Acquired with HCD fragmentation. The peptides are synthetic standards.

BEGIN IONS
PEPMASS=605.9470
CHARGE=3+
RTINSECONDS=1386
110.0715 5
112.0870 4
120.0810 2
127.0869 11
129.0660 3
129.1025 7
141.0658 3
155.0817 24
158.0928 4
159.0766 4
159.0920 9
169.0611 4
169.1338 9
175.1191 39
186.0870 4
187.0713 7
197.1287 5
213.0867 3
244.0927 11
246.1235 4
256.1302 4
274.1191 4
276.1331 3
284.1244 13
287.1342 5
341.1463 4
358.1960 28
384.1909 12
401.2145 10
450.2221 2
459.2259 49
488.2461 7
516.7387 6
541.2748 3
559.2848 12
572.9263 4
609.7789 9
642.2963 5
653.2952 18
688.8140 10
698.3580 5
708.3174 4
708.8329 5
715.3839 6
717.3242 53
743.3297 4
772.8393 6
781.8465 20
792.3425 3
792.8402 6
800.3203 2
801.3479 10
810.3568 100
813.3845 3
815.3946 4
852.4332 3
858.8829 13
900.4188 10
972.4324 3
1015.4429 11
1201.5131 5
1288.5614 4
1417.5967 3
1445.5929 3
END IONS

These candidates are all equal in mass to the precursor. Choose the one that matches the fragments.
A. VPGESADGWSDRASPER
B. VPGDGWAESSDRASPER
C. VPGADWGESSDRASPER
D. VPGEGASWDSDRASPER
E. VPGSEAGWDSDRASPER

D fits best. b and y ions with a match: 13 for A, 12 for B, 13 for C, 17 for D and 14 for E.

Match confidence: 99%
Ion assignments: imm. R-NH3 = 112.0870 | internal PG-CO = 127.0869 | internal GA = 129.0660 | internal AS-H2O = 141.0658 | internal PG = 155.0817 | y1-NH3 = 158.0928 | internal AS = 159.0766 | imm. W = 159.0920 | internal GE-H2O = 169.0611 | a2 = 169.1338 | y1 = 175.1191 | internal GE = 187.0713 | b2 = 197.1287 | internal GEG = 244.0927 | internal SW-CO = 246.1235 | internal ASP = 256.1302 | internal SW = 274.1191 | internal PGE = 284.1244 | y2-NH3 = 287.1342 | internal PGEG = 341.1463 | y6 2+ = 358.1960 | y3-NH3 = 384.1909 | y3 = 401.2145 | y8-H2O 2+ = 450.2221 | y8 2+ = 459.2259 | y4 = 488.2461 | y9 2+ = 516.7387 | y5-H2O = 541.2748 | y5 = 559.2848 | y16 3+ = 572.9263 | y10 2+ = 609.7789 | y11 2+ = 653.2952 | y12 2+ = 688.8140 | y6-NH3 = 698.3580 | b14 2+ = 708.3174 | y6 = 715.3839 | y13 2+ = 717.3242 | y14-H2O 2+ = 772.8393 | y14 2+ = 781.8465 | y15-H2O 2+ = 801.3479 | y15 2+ = 810.3568 | y7-NH3 = 813.3845 | y16 2+ = 858.8829 | y8-NH3 = 900.4188 | y9-NH3 = 1015.4429 | y11-NH3 = 1288.5614